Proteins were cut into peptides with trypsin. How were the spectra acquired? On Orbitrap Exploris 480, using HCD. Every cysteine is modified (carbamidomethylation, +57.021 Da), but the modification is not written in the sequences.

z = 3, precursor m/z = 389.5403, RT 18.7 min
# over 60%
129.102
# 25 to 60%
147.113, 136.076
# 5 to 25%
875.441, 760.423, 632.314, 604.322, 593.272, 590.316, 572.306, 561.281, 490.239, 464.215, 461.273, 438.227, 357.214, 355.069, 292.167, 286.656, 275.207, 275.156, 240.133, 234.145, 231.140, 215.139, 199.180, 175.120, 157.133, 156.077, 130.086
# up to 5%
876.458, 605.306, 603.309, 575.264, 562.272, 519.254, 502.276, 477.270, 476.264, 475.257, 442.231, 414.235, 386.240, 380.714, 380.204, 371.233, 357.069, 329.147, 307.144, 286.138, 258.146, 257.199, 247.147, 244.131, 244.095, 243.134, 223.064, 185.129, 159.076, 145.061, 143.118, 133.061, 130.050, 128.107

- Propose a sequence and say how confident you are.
    YKN(+0.98)GLEGEKK - near certain

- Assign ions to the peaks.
  129.102 [y1-H2O] | 136.076 [immonium Y] | 147.113 [y1] | 130.086 [y1-NH3] | 461.273 [y4] | 590.316 [y5] | 572.306 [y5-H2O] | 275.207 [y2] | 286.656 [y5-H2O++] | 438.227 [y8++] | 292.167 [b2] | 875.441 [y8] | 231.140 [y4++] | 464.215 [b4] | 760.423 [y7] | 386.240 [y3-H2O] | 414.235 [int KN(+0.98)GL] | 257.199 [y2-H2O] | 380.714 [y7++] | 286.138 [int N(+0.98)GL] | 502.276 [y9++]

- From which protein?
  Apolipophorins (A0A8R2AHC4), residues 1784 to 1793; the same sequence is also encoded elsewhere (other genes: 2).

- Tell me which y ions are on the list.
  y1, y2, y4, y5, y7, y8 and y9.

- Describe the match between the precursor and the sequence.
  Error in ppm: +1.0 (calculated m/z 389.5399).